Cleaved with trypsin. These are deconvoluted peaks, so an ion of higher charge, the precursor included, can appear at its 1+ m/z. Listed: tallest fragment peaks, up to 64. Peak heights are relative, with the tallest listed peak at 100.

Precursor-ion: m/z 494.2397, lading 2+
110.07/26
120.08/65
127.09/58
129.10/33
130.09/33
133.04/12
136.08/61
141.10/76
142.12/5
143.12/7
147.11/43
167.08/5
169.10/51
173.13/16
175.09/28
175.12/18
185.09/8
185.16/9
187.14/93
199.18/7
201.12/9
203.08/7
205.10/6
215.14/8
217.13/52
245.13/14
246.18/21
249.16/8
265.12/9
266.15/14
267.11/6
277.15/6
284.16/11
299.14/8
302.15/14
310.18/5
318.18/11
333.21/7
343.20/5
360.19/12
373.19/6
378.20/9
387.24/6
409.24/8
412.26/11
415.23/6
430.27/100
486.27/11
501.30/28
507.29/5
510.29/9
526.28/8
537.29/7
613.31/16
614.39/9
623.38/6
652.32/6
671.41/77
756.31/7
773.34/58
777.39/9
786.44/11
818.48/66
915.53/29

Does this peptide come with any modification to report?
Yes. To be listed: carbamidomethylation on C3.

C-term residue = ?
It is arginine (R).

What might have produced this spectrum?
TIC[Carbamidomethyl]SGFFR, probability 0.98

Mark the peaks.
ion	m/z
Imm-F	120.08
Imm-C(cam)	133.04
y1	175.12
a2	187.14
b2	215.14
y4	526.28
y5	613.31
y6-NH3	756.31
y6	773.34

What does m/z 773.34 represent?
m/z 773.34, ion y6, the last 6 residues (CSGFFR), charge 1+.

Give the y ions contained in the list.
y1, y4, y5 and y6.